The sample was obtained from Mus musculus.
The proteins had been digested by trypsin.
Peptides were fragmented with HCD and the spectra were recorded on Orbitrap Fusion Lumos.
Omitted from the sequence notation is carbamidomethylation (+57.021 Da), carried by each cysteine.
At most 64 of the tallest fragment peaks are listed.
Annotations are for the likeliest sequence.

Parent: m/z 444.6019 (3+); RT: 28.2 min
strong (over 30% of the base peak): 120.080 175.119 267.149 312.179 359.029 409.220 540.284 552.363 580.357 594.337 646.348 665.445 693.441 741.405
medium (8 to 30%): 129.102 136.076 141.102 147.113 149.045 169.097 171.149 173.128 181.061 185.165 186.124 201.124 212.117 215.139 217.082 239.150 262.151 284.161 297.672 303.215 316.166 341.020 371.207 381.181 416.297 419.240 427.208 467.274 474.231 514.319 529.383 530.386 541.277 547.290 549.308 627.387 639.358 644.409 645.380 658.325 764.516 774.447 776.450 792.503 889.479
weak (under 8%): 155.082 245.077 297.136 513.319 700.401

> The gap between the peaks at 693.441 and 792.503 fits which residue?
That is a gap of 99.062, so it matches valine (V) (residue mass 99.068).

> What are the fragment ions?
b2-NH3^2+ (120.080) | y1 (175.119) | b2-NH3 (239.150) | y2 (312.179) | y3 (427.208) | b5 (467.274) | y4 (540.284) | a6 (552.363) | b6 (580.357) | y5 (639.358) | a7 (665.445) | b7 (693.441) | a8 (764.516) | b8 (792.503)

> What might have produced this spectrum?
VRPGGLLVIDHR
Estimated probability: 0.99

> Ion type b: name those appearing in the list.
b5, b6, b7 and b8.

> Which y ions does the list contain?
y1, y2, y3, y4 and y5.